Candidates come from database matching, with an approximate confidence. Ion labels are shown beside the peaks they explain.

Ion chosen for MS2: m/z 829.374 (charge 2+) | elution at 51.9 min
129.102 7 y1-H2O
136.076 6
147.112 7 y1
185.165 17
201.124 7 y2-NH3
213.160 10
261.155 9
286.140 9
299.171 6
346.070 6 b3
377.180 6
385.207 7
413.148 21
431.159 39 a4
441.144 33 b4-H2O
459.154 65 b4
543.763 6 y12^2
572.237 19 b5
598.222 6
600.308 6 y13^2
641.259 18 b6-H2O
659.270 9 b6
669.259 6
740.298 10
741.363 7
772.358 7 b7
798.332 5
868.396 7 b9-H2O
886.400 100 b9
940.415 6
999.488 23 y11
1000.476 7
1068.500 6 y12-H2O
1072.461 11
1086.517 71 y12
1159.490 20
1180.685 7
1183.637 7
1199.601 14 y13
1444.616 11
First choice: C[+39.9949]DSIISIGGGSSHDAAK
Certainty: tentative, 40%
Not ruled out: another sequence or form, tentative, 60%

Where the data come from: The protease here was trypsin. Fragment spectra were generated by HCD and measured on Q Exactive.